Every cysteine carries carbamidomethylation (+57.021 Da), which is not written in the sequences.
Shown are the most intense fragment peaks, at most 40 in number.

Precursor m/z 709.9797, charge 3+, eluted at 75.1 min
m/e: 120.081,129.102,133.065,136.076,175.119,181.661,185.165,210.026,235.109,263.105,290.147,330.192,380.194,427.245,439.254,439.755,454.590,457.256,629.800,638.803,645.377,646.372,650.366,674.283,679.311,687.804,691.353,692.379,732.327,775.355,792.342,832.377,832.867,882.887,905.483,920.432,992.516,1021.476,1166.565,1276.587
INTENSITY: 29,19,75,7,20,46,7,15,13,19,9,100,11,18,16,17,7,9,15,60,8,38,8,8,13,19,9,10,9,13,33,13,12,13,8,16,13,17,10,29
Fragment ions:
- 120.081: immonium F
- 175.119: y1
- 235.109: a2
- 263.105: b2
- 629.800: y12-H2O^2
- 638.803: y12^2
- 775.355: y15^2
- 792.342: y7
- 832.377: y16^2
- 882.887: y17^2
- 920.432: y8
- 1021.476: y9
- 1276.587: y12
Possible identities:
1. FDTTNSGEPGTTKGEAECAR (90%)
Modifications: only the fixed ones | Precursor error: -0.1 ppm | Explained intensity: 36% | Bond coverage: 9 of 19 | From protein: Conserved protein (dapE2, L7N684) | Protein positions: 25-44 | Taxon: Mycobacterium tuberculosis | Measured neutral mass: 2126.917 Da

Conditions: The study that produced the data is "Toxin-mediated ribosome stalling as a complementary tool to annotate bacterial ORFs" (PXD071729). The sample originates from Mycobacterium tuberculosis H37Rv. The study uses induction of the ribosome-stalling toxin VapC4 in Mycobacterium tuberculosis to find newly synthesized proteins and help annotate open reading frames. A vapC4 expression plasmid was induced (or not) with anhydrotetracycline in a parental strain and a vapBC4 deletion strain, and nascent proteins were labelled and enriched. Peptides were produced with trypsin as the protease. Spectra from Orbitrap Eclipse.